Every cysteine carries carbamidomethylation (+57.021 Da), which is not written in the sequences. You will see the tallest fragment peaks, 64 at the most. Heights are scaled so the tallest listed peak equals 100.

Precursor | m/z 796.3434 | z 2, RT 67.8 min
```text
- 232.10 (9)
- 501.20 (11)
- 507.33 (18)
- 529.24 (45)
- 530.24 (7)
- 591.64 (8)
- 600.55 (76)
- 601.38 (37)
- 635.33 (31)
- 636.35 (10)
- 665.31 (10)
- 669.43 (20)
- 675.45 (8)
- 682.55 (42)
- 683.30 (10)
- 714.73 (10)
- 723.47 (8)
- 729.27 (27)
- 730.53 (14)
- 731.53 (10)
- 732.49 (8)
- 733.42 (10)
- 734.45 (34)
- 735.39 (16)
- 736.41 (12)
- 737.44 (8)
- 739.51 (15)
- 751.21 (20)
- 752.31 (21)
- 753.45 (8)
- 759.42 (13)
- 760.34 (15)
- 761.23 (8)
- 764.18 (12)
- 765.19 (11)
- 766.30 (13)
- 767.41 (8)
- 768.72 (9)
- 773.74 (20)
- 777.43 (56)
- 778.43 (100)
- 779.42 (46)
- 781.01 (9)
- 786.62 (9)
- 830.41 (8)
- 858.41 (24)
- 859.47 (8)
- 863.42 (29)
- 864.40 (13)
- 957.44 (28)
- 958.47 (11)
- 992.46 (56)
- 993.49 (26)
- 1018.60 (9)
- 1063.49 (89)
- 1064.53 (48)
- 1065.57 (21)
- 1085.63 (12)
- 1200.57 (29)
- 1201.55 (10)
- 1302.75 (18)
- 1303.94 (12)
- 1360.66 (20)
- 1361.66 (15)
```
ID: (+27.99)-TVYHAEEVQCDGR - 75% or T(+27.99)VYHAEEVQCDGR - 10%
Same sequence; the site is what is uncertain.
Protein match: Cysteine and glycine-rich protein 2 (CSRP2, Q16527) | Protein positions: 16-28 | Species: Homo sapiens
Peak assignments for the first candidate: 1063.49 = y9; 992.46 = y8; 1064.53 = y9 isotope; 529.24 = b4; 682.55 = y11 2+; 734.45 = y6; 635.33 = y5; 863.42 = y7; 1200.57 = y10; 957.44 = b8; 729.27 = b6; 993.49 = y8 isotope; 858.41 = b7; 1360.66 = b11; 507.33 = y4; 735.39 = y6 isotope; 1361.66 = b11 isotope; 864.40 = y7 isotope; 1085.63 = b9; 501.20 = a4; 958.47 = b8 isotope; 1201.55 = y10 isotope; 636.35 = y5 isotope; 232.10 = y2; 830.41 = a7; 859.47 = b7 isotope; 591.64 = y10-H2O 2+; 530.24 = b4 isotope

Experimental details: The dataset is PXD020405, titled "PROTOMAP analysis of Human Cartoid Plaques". Species sampled: Homo sapiens. Experimental condition: material: carotid atherosclerotic plaque tissue; clinical group: carotid atherosclerosis; method: SDS-PAGE in-gel tryptic digest, label-free LC-MS/MS; fraction: gel band 21. Protease: trypsin. The data were collected using CID fragmentation. Fragment tolerance: 0.5 m/z.